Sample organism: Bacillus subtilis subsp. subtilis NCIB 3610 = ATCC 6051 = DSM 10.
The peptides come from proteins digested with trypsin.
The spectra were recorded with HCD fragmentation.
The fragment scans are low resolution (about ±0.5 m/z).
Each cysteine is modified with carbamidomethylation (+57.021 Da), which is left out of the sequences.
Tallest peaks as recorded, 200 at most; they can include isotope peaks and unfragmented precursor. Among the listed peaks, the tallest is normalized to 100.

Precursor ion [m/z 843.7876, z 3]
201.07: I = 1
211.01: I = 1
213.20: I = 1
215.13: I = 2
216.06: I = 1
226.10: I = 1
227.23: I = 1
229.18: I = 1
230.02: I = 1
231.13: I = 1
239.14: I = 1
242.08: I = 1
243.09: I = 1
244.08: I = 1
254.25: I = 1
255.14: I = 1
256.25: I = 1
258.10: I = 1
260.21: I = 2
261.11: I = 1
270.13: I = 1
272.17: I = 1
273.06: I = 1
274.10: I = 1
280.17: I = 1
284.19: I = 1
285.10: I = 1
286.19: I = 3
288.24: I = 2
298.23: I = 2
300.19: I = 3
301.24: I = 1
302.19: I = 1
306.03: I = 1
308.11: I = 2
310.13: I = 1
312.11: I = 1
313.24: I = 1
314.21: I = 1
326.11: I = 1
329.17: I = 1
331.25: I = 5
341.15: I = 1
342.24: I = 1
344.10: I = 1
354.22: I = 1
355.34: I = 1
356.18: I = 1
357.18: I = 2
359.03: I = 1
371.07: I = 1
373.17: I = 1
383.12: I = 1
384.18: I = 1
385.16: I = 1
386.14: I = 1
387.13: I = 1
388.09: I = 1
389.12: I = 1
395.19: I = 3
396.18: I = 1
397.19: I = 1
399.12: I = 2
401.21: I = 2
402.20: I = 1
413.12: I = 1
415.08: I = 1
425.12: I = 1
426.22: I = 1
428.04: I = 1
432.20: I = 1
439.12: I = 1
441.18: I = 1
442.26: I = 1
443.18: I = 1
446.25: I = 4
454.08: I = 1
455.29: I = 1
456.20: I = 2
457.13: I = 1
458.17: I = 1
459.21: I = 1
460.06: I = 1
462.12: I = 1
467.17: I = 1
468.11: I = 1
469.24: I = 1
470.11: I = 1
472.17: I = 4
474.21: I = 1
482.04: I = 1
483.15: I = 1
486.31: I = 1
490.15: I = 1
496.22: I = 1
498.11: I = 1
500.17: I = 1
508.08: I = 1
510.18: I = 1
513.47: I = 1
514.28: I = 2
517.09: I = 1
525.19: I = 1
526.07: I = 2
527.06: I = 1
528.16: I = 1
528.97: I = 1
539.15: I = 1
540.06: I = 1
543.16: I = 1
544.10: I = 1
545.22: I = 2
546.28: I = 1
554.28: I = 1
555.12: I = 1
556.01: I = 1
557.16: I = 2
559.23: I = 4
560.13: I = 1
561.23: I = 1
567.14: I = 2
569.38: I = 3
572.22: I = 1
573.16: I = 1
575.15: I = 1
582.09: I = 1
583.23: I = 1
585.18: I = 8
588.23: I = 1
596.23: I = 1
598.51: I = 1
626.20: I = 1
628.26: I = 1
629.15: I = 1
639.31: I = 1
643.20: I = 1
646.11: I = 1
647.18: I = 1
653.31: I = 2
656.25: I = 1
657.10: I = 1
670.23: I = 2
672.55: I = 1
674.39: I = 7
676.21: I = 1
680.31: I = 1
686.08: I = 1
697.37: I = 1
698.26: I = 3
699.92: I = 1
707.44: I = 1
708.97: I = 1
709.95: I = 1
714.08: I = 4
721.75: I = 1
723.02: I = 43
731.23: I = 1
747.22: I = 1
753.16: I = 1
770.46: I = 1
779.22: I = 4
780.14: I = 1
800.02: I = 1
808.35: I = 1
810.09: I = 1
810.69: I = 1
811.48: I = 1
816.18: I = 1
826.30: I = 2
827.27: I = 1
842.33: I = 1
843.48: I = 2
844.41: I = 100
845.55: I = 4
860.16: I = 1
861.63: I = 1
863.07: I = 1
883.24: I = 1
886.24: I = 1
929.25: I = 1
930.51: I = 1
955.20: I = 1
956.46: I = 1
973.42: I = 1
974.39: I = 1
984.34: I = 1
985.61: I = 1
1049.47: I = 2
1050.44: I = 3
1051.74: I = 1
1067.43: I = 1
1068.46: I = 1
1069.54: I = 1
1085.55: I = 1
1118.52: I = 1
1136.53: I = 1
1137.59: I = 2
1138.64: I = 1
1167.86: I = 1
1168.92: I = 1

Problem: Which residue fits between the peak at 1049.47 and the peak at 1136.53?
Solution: Peak-to-peak difference 87.06; matches serine (S), residue mass 87.03.

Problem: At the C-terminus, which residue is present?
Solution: That is arginine (R).

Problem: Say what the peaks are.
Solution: 459.21: y3 +FHR, 1049.47: y9, 1136.53: y10 +S, 779.22: y14++, 215.13: b2 +LT, 272.17: b3 +G, 387.13: b4 +D, 674.39: b6 +WT

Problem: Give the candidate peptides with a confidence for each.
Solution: LTGDWTWLIPPISPAATHIFHR [high]

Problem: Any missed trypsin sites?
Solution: None present.

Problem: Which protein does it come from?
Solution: Nitric oxide synthase oxygenase (nos, O34453), residues 323 to 344.

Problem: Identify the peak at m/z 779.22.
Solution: m/z 779.22: y14++, the last 14 residues (IPPISPAATHIFHR), charge 2+.

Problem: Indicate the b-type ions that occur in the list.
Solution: b2, b3, b4 and b6.